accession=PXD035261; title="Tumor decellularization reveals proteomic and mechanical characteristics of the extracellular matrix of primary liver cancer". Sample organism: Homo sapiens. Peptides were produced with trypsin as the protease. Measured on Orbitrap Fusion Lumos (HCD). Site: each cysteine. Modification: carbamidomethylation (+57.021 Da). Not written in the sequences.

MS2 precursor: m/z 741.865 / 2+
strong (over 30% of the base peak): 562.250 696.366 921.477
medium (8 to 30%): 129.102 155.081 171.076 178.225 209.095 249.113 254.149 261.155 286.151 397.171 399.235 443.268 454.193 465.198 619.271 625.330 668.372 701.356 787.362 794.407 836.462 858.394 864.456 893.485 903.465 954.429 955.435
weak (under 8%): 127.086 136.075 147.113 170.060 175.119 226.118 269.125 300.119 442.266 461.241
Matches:
  ERIPEAPAGPPSDF [firm, 99%]
PTMs: none
Molecular formula: C66H99N17O22
Calculated mass: 1481.7151 Da
Intensity explained: 70%
Cleavages seen: 7 of 13
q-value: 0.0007
Protein match: Talin-1 (TLN1, Q9Y490)
Location: 34-47
Termini: one end was not made by the enzyme
Labelled peaks: 127.086 int GP-CO, 155.081 int GP, 226.118 int PAG, 269.125 b2-NH3+, 286.151 b2+, 300.119 int PSD, 397.171 int PPSD, 399.235 b3+, 461.241 b9++, 465.198 y4+, 562.250 y5+, 619.271 y6+, 625.330 b5+, 668.372 a6+, 696.366 b6+, 787.362 y8+, 836.462 a8+, 858.394 y9+, 864.456 b8+, 893.485 a9+, 903.465 b9-H2O+, 921.477 b9+